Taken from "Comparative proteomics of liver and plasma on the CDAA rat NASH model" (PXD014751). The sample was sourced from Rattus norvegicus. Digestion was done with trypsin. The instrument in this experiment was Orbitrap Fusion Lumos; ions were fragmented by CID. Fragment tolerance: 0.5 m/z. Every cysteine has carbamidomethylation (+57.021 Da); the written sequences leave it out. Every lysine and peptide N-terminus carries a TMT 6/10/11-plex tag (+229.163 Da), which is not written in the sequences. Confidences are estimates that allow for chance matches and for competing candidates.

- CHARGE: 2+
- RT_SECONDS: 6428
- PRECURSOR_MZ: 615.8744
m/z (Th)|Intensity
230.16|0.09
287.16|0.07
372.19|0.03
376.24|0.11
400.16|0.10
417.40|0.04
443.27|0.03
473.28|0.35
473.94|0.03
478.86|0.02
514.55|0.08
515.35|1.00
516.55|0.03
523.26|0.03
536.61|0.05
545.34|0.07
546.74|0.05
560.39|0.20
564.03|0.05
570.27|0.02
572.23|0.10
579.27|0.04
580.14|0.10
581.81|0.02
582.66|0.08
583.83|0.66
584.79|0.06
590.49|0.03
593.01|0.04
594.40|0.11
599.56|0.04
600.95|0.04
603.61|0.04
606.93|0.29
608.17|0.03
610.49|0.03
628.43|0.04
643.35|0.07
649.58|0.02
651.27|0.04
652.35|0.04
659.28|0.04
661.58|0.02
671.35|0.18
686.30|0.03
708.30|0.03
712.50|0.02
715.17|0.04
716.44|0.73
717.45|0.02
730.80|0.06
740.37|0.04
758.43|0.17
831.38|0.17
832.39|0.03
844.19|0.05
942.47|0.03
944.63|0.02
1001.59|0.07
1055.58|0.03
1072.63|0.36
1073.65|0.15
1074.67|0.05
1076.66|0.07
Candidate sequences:
#1 DQVVSPK, probability 90%
Molecular formula: C49[13C]8H97N11[15N]2O16; Calculated monoisotopic mass: 1229.7385 Da; Mass error: -3.5 ppm; Explained intensity: 22%; Cleavages seen: 4 of 6; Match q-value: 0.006; Protein: Protein ABHD18 (Abhd18, Q4V7A8); Organism: Rattus norvegicus; Neutral mass: 1229.734 Da
Peak labels: 376.24 (y1); 473.28 (y2); 560.39 (y3); 572.23 (b3); 606.93 (p-H2O 2+); 643.35 (a4); 671.35 (b4); 758.43 (y5 or b5)